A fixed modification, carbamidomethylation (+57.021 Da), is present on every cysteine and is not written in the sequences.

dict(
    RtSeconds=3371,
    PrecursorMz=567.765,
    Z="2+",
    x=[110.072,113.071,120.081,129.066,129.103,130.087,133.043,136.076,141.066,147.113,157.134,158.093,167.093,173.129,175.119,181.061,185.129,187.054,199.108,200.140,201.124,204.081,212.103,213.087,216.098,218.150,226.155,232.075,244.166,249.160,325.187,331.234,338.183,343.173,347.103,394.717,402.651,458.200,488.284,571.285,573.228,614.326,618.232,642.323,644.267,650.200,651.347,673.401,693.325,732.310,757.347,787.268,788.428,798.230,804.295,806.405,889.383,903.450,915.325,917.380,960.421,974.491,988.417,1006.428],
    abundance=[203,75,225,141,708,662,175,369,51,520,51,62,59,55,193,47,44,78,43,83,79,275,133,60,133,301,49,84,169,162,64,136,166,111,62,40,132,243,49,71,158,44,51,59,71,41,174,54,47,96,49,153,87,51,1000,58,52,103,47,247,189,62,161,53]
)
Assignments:
y1 +K: 147.11
y2 +A: 218.15
y3 +L: 331.23
y6 +RAD: 673.40
y7 +D: 788.43
y7++: 394.72
y8 +D: 903.45
y9 +A: 974.49
b2 +CA: 232.08
b3 +D: 347.10
b5 +DR: 618.23
b7 +AD: 804.30
b7++: 402.65
b8 +L: 917.38
b9 +A: 988.42
y1-H2O: 129.10
y1-NH3: 130.09
y2-H2O: 200.14
y2-NH3: 201.12
b7-NH3: 787.27
a1: 133.04
a2: 204.08
a8: 889.38
a9: 960.42
internal-LA-CO: 157.13
internal-LA: 185.13
internal-DRA: 343.17
internal-ADDR: 458.20
Sequence: CADDRADLAK (0.99)
Modifications: only the fixed ones
Chemical formula: C44H75N15O18S
Monoisotopic mass: 1133.5135 Da
Share of listed intensity explained: 62%
Bonds covered: 8 of 9
Termini: one end was not made by the enzyme
Order not shown by the fragments: A6-D7

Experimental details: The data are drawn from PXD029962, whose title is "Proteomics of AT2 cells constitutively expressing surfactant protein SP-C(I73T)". In terms of species, the sample is from Mus musculus. Sample conditions: strain: C57BL/6J; material: isolated lung alveolar type 2 cells; genotype: Sftpc I73T knock-in with Emc3 deletion in AT2 cells (I73T/CreERT;Emc3 flox/flox). Proteins were digested with trypsin. Tandem mass spectra were obtained on Q Exactive HF by means of HCD fragmentation.